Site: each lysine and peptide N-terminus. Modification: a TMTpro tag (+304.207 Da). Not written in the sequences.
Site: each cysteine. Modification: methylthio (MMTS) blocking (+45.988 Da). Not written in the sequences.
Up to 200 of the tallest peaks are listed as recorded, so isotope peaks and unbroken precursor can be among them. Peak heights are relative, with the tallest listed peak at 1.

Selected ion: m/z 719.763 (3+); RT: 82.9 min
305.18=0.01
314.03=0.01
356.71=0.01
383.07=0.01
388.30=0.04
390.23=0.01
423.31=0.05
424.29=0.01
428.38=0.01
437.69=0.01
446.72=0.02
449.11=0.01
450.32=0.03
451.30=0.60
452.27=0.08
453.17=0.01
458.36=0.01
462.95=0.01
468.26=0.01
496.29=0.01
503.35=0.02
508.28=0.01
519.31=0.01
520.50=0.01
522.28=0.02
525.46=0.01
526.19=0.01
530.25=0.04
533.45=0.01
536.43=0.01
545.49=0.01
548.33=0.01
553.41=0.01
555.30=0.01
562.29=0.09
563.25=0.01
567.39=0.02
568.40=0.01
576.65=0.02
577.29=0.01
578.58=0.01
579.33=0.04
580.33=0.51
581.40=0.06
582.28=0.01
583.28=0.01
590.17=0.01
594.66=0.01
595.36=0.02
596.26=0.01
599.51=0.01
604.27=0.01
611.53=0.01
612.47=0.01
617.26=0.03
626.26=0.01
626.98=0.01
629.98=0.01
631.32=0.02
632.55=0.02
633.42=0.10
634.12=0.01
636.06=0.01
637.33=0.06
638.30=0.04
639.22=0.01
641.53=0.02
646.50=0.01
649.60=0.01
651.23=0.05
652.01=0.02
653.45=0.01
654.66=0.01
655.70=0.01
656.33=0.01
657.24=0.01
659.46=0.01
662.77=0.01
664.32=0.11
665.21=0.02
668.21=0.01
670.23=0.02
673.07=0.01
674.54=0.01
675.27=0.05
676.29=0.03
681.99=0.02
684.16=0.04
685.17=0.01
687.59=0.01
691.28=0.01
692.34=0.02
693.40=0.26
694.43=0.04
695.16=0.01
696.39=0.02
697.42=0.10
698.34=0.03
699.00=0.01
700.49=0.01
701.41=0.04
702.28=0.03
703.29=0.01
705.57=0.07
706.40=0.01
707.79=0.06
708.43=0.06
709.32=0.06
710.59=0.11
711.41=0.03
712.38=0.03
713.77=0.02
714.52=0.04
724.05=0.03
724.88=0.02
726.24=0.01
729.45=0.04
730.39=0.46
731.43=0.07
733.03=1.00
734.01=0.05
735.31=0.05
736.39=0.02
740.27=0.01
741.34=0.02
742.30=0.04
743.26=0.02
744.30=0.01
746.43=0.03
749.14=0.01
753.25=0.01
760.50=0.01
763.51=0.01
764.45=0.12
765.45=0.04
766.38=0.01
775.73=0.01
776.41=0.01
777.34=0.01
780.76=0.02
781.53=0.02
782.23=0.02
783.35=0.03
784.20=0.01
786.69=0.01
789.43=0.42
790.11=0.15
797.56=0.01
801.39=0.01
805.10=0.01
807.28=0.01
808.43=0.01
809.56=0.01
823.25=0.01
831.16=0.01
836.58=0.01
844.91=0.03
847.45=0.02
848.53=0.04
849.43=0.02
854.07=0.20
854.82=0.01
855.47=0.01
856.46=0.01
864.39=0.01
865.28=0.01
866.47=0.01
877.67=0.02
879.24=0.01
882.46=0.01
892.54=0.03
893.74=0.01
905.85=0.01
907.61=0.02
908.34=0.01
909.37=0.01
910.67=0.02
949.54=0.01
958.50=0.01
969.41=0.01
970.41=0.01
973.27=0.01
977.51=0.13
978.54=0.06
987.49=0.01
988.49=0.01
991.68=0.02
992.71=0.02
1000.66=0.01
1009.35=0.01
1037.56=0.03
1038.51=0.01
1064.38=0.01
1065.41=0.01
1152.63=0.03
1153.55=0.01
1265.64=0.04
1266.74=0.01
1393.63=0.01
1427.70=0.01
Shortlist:
  PGASLPPLDLQALEK [almost certain, 99%]
Mods: only the fixed ones
Calculated mass: 2156.2702 Da
Cleavages seen: 9 of 14
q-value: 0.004
Taxon: Homo sapiens
Measured neutral mass: 2156.267 Da
Residues whose order the peaks leave open: P1-A3, S4-L5, P6-L8
Fragment ions:
y1: 451.30
y1 iso1: 452.27
b3: 530.25
y2-H2O: 562.29
y2-H2O iso1: 563.25
y2: 580.33
y2 iso1: 581.40
b10(2+): 633.42
y3: 693.40
y3 iso1: 694.43
b11(2+): 697.42
b5-H2O: 712.38
y10(2+): 714.52
b5: 730.39
b5 iso1: 731.43
b12(2+): 733.03
y4-H2O: 746.43
y4: 764.45
y4 iso1: 765.45
b13(2+): 789.43
b14-H2O(2+): 844.91
b14(2+): 854.07
y5: 892.54
b8: 1037.56
b8 iso1: 1038.51
b9: 1152.63
b9 iso1: 1153.55
b10: 1265.64
b10 iso1: 1266.74

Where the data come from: This one is from Homo sapiens. Sample conditions: strain: neuroblastoma cell line expressing inducible ALK-BirA*; material: cells; extract: streptavidin pull-down of biotinylated proteins. Digest: trypsin. The instrument in this experiment was Orbitrap Fusion Lumos; ions were fragmented by CID. Fragment m/z values are accurate only to about 0.5.